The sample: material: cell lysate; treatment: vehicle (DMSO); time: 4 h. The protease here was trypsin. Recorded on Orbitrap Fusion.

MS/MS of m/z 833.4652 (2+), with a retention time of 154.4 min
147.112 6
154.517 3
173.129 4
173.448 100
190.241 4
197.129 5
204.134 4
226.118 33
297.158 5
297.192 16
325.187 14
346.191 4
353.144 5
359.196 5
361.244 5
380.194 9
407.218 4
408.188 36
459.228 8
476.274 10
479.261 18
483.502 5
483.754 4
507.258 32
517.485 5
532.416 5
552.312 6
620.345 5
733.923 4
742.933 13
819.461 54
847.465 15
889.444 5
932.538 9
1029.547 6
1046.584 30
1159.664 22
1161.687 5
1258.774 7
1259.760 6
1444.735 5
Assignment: [Gln->pyro-Glu]-QAPQVLNLPFVDTIK (confidence 0.99)
PTMs: cyclisation to pyroglutamate on the N-terminus
Formula: C78H124N18O22
Precursor error: +1.3 ppm
Cleavages seen: 8 of 14
Source protein: AICARFT/IMPCHase bienzyme (CLOSTASPAR_05889, C0D9D9)
Residues: 269-283
Observed mass: 1664.916 Da
Order taken from the database: Q1-Q4, P9-V11, T13-I14
Matched peaks: 147.112 -> y(1) | 361.244 -> y(3) | 476.274 -> y(4) | 819.461 -> y(7) | 932.538 -> y(8) | 1046.584 -> y(9) | 1159.664 -> y(10) | 408.188 -> b(4) | 507.258 -> b(5) | 620.345 -> b(6) | 847.465 -> b(8) | 1029.547 -> y(9)-NH3 | 733.923 -> y(13)-NH3++ | 380.194 -> a(4) | 479.261 -> a(5) | 226.118 -> int(PQ) | 297.158 -> int(APQ) | 325.187 -> int(PQV) | 552.312 -> int(PQVLN)